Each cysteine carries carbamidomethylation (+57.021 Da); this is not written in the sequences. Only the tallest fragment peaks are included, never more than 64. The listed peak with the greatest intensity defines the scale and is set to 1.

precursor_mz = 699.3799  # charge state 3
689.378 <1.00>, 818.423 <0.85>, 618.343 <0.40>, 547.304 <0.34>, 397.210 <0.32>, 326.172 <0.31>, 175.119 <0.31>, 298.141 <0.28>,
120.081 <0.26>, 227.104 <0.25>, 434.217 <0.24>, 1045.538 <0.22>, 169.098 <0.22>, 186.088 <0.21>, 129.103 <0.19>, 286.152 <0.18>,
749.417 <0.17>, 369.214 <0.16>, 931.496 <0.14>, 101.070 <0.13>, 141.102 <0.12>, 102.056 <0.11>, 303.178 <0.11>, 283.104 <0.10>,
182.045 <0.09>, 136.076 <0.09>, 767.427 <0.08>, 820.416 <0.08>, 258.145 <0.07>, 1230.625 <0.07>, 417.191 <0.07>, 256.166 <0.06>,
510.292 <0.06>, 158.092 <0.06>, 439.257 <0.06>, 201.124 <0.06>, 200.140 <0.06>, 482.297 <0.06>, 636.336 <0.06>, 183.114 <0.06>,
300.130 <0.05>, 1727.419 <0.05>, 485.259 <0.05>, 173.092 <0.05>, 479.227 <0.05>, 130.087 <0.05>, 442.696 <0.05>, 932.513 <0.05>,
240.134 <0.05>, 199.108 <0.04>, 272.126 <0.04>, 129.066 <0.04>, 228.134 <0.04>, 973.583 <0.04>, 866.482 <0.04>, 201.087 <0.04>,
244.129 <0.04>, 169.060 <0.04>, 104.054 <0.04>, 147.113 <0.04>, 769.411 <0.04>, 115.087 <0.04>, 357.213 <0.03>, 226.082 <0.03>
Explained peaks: 175.119 is y1; 303.178 is y2; 434.217 is y3; 547.304 is y4; 618.343 is y5; 689.378 is y6; 818.423 is y7; 931.496 is y8; 1045.538 is y9; 1230.625 is y11; 169.098 is b2; 298.141 is b3; 397.210 is b4; 510.292 is b5; 767.427 is b8; 866.482 is b9; 158.092 is y1-NH3; 286.152 is y2-NH3; 417.191 is y3-NH3; 636.336 is b7-H2O; 749.417 is b8-H2O; 141.102 is a2; 369.214 is a4; 482.297 is a5; 173.092 is internal-EA-CO; 183.114 is internal-SL-H2O; 186.088 is internal-GQ; 199.108 is internal-PE-CO; 200.140 is internal-NL-CO; 201.087 is internal-EA; 201.124 is internal-SL; 227.104 is internal-PE; 228.134 is internal-NL; 240.134 is internal-IGS-H2O; 256.166 is internal-AAL; 258.145 is internal-IGS; 272.126 is internal-EAA; 300.130 is internal-GQN; 326.172 is internal-PEV; 357.213 is internal-VIGS; 439.257 is internal-PEVI; 101.070 is Q immonium; 102.056 is E immonium; 104.054 is M immonium
Match: APEVIGSLVGQNLEAALMQR
Conf.: 99%
Close rivals: n/a
Mods: none
Elemental formula: C90H154N26O29S
Theoretical neutral mass: 2095.1096 Da
Intensity explained: 84%
From protein: Hexokinase (HMPREF9195_01356, A0AA87TEV2)
Position in protein: 161-180
Precursor neutral mass: 2095.118 Da

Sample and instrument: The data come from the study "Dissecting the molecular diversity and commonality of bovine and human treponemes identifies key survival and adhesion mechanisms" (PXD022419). Conditions of this sample: organism: Treponema sp. T19; material: cell pellet. The proteins had been digested by trypsin. These spectra were measured on Q Exactive.